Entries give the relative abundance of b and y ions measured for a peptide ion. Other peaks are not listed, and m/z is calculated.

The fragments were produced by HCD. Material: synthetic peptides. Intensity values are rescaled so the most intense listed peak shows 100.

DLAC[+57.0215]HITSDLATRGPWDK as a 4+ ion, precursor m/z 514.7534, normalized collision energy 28
147.113 <8> y1 | 229.118 <19> b2 | 262.140 <4> y2 | 300.155 <1> b3 | 379.701 <1> y6 2+ | 465.743 <7> y8 2+ | 522.285 <17> y9 2+ | 532.943 <24> y14 3+ | 579.799 <4> y10 2+ | 586.286 <29> y15 3+ |
597.245 <1> b5 | 598.958 <5> b16 3+ | 602.293 <2> y5 | 609.965 <100> y16 3+ | 623.315 <13> y11 2+ | 647.660 <2> y17 3+ | 673.839 <25> y12 2+ | 730.381 <18> y13 2+ | 798.910 <15> y14 2+ | 859.442 <3> y7 |
930.479 <3> y8

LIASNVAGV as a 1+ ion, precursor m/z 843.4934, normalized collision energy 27
227.175 <12> b2 | 246.145 <4> y3 | 298.213 <14> b3 | 345.213 <5> y4 | 385.245 <6> b4 | 459.256 <8> y5 | 499.287 <26> b5 | 546.288 <12> y6 | 598.356 <100> b6 | 617.325 <16> y7 |
669.393 <48> b7 | 726.414 <15> b8 | 730.409 <2> y8

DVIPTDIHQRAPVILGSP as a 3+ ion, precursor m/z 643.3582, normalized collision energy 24
116.071 <48> y1 | 203.103 <9> y2 | 215.103 <43> b2 | 260.124 <3> y3 | 328.187 <19> b3 | 373.208 <2> y4 | 721.891 <9> b13 2+ | 778.433 <14> b14 2+ | 800.944 <100> y15 2+ | 834.975 <16> b15 2+ |
857.486 <32> y16 2+ | 863.486 <19> b16 2+ | 907.002 <40> b17 2+ | 907.020 <40> y17 2+

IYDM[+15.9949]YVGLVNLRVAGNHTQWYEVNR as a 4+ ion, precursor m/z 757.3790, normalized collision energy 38
175.119 <100> y1 | 277.155 <22> b2 | 289.162 <20> y2 | 388.230 <52> y3 | 392.182 <39> b3 | 517.273 <39> y4 | 680.336 <81> y5 | 775.745 <6> y20 3+ | 865.430 <7> y14 2+ | 866.416 <96> y6 |
913.451 <7> b23 3+ | 921.972 <11> y15 2+ | 978.993 <21> y16 2+ | 1028.527 <26> y17 2+ | 1085.069 <10> y18 2+ | 1095.522 <46> y8 | 1113.580 <100> y19 2+ | 1163.114 <27> y20 2+ | 1244.646 <16> y21 2+ | 1403.645 <8> y11 |
1573.751 <9> y13

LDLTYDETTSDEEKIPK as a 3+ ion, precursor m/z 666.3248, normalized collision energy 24
147.113 <3> y1 | 229.118 <55> b2 | 244.166 <34> y2 | 342.202 <12> b3 | 357.250 <4> y3 | 372.219 <1> y6 2+ | 443.250 <10> b4 | 473.248 <2> y8 2+ | 485.345 <3> y4 | 523.772 <2> y9 2+ |
574.296 <3> y10 2+ | 606.313 <2> b5 | 614.387 <2> y5 | 638.817 <9> y11 2+ | 696.330 <27> y12 2+ | 721.340 <1> b6 | 743.430 <4> y6 | 777.862 <83> y13 2+ | 828.386 <92> y14 2+ | 850.383 <1> b7 |
858.457 <3> y7 | 884.928 <100> y15 2+ | 925.931 <1> b16 2+ | 942.441 <53> y16 2+ | 945.489 <5> y8 | 1046.536 <5> y9 | 1147.584 <4> y10 | 1276.627 <1> y11 | 1391.654 <3> y12 | 1640.717 <3> b14

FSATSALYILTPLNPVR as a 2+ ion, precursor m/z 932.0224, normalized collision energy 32
175.119 <10> y1 | 235.108 <13> b2 | 371.240 <19> y3 | 407.193 <7> b4 | 695.420 <67> y6 | 796.468 <53> y7 | 909.552 <85> y8 | 1022.636 <67> y9 | 1185.699 <100> y10 | 1298.783 <61> y11 |
1369.820 <28> y12 | 1456.852 <27> y13 | 1557.900 <6> y14

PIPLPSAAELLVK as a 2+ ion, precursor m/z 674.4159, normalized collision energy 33
147.113 <6> y1 | 211.144 <97> b2 | 246.181 <4> y2 | 308.197 <13> b3 | 359.265 <2> y3 | 421.281 <5> b4 | 464.279 <98> y9 2+ | 472.349 <6> y4 | 520.821 <5> y10 2+ | 569.348 <5> y11 2+ |
601.392 <3> y5 | 625.890 <3> y12 2+ | 672.429 <5> y6 | 743.466 <7> y7 | 830.498 <11> y8 | 876.483 <1> b9 | 927.551 <100> y9 | 1040.635 <4> y10 | 1137.688 <48> y11

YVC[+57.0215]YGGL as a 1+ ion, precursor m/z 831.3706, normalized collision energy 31
132.102 <2> y1 | 189.123 <6> y2 | 246.145 <6> y3 | 263.139 <30> b2 | 409.208 <16> y4 | 423.170 <100> b3 | 569.239 <54> y5 | 586.233 <4> b4 | 643.254 <3> b5 | 668.307 <6> y6 |
700.276 <2> b6

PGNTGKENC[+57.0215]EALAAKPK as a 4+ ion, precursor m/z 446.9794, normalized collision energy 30
147.113 <8> y1 | 155.081 <8> b2 | 222.152 <2> y4 2+ | 244.166 <53> y2 | 257.671 <16> y5 2+ | 269.124 <10> b3 | 314.213 <9> y6 2+ | 342.669 <3> b7 2+ | 349.732 <2> y7 2+ | 370.172 <9> b4 |
372.261 <12> y3 | 399.691 <14> b8 2+ | 427.194 <4> b5 | 443.298 <40> y4 | 479.706 <28> b9 2+ | 494.268 <2> y9 2+ | 514.335 <100> y5 | 544.227 <37> b10 2+ | 555.289 <5> b6 | 563.286 <2> y16 3+ |
579.746 <49> b11 2+ | 627.419 <32> y6 | 636.288 <5> b12 2+ | 684.331 <2> b7 | 698.456 <13> y7 | 708.369 <3> y13 2+ | 798.374 <3> b8 | 827.499 <2> y8 | 1158.484 <2> b11

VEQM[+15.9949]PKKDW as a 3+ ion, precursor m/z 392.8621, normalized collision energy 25
205.097 <8> y1 | 229.118 <9> b2 | 320.124 <4> y2 | 337.187 <2> y5 2+ | 357.177 <1> b3 | 410.705 <4> y6 2+ | 429.231 <1> b7 2+ | 448.219 <4> y3 | 474.734 <30> y7 2+ | 486.745 <1> b8 2+ |
539.255 <100> y8 2+ | 576.314 <1> y4 | 673.367 <17> y5 | 820.402 <4> y6

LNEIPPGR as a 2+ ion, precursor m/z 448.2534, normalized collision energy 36
175.119 <9> y1 | 213.627 <5> y4 2+ | 228.134 <31> b2 | 232.140 <2> y2 | 329.193 <12> y3 | 357.177 <20> b3 | 426.246 <100> y4 | 539.330 <17> y5 | 668.373 <15> y6 | 782.416 <7> y7

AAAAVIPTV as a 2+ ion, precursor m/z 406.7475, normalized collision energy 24
118.086 <56> y1 | 143.081 <51> b2 | 214.119 <28> b3 | 219.134 <18> y2 | 285.156 <28> b4 | 316.187 <100> y3 | 384.224 <60> b5 | 429.271 <19> y4 | 497.308 <35> b6 | 594.361 <12> b7